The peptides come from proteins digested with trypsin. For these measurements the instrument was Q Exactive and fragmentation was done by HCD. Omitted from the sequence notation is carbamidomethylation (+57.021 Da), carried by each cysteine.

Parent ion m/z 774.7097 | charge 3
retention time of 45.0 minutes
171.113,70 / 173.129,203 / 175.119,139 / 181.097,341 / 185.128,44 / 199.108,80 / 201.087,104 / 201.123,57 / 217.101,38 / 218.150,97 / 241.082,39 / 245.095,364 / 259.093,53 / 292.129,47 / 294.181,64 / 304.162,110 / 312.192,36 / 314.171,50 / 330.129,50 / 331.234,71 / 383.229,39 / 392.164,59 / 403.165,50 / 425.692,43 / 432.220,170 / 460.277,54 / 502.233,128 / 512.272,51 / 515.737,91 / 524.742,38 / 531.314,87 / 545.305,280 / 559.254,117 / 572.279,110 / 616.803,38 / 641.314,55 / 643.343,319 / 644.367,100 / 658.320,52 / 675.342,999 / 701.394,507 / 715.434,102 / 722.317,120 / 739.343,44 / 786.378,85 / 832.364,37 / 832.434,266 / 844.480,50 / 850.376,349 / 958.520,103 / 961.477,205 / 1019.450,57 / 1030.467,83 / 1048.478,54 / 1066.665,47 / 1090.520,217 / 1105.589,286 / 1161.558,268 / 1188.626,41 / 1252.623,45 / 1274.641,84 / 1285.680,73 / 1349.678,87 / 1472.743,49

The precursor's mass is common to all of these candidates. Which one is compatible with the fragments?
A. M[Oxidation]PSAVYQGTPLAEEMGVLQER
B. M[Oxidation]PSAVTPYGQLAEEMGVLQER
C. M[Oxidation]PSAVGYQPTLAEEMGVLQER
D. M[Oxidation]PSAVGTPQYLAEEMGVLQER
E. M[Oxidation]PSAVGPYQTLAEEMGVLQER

Answer: C
The number of matched b and y ions is 17 for A, 15 for B, 19 for C, 16 for D and 16 for E.

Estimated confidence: 0.98
Fragment annotation: y1 (175.119) | y2 (304.162) | y3 (432.220) | y4 (545.305) | y5 (644.367) | y6 (701.394) | y7 (832.434) | y8 (961.477) | y9 (1090.520) | y11 (1274.641) | y13 (1472.743) | b2 (245.095) | b4 (403.165) | b5 (502.233) | b6 (559.254) | b7 (722.317) | b8 (850.376) | b10 (1048.478) | b11 (1161.558) | y10-H2O++ (572.279) | b2-CH4SO (181.097) | b7-CH4SO (658.320) | b8-CH4SO (786.378) | b8-H2O (832.364) | b10-H2O (1030.467) | a2 (217.101) | int(AV) (171.113) | int(LA) (185.128) | int(PT) (199.108) | int(AE) (201.087) | int(EE-H2O) (241.082) | int(EE) (259.093) | int(YQ) (292.129) | int(PTL-H2O) (294.181) | int(PTL) (312.192) | int(LAE) (314.171) | int(AEE) (330.129) | int(PTLA) (383.229) | int(PTLAE) (512.272) | int(PTLAEE) (641.314)
Probably co-isolated: TVPM[Oxidation]FNEALAELAK [z=2] - b2 (201.123) | y2 (218.150) | y3 (331.234) | y4 (460.277) | y5 (531.314) | y7 (715.434) | y8 (844.480) | y9 (958.520) | y10 (1105.589) | y11 (1252.623) | y12 (1349.678)